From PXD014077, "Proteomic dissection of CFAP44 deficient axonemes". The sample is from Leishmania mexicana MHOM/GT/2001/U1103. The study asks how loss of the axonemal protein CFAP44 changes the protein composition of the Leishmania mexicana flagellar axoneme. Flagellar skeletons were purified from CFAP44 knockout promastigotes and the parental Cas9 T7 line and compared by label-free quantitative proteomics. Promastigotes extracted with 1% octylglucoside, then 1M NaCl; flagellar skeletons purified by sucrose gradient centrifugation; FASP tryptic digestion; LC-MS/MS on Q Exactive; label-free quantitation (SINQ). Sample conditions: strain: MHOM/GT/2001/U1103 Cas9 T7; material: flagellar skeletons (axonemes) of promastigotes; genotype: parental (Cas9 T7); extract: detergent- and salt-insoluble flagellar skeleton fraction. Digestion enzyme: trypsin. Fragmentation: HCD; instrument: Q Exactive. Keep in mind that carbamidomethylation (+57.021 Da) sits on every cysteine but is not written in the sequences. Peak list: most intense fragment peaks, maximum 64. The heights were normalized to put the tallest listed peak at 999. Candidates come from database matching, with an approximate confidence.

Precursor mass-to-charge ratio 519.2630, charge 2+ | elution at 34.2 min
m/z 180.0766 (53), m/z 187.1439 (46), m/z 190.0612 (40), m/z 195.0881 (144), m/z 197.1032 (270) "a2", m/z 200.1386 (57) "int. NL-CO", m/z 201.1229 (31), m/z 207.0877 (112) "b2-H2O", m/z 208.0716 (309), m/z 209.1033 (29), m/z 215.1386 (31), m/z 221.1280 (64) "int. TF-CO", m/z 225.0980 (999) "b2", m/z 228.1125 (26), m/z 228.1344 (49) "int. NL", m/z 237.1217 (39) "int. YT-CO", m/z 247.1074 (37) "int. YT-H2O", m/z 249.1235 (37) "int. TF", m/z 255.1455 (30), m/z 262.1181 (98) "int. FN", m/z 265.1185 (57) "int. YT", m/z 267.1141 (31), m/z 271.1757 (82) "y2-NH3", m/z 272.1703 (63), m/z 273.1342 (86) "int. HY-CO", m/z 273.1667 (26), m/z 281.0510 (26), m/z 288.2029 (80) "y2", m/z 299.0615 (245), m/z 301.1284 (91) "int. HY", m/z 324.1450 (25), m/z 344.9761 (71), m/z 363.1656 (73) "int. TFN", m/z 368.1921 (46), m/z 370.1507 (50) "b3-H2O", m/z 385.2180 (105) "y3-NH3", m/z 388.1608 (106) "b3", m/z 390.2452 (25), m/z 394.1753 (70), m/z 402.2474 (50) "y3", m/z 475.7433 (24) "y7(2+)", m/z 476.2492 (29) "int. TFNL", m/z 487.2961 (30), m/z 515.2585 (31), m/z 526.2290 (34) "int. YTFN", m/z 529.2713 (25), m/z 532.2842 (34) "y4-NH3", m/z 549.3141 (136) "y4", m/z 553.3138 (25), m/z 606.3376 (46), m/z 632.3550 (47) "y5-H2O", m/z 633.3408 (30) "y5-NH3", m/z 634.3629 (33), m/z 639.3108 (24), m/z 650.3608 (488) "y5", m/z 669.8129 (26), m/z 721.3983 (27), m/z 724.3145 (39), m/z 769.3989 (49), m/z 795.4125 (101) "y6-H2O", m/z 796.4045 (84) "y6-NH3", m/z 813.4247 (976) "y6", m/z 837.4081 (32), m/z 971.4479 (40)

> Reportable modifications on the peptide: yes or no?
No, nothing to report.

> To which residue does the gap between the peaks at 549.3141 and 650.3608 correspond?
Between the peaks lies a gap of 101.0467, matching threonine (T), for which the residue mass is 101.0477.

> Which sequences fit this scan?
1. SHYTFNLR (0.99)

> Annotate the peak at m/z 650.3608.
m/z 650.3608 represents y5, namely the last 5 residues (TFNLR), charge 1+.

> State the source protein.
Dynein heavy chain (LMXM_26_1020, E9AY81), residues 2217 to 2224.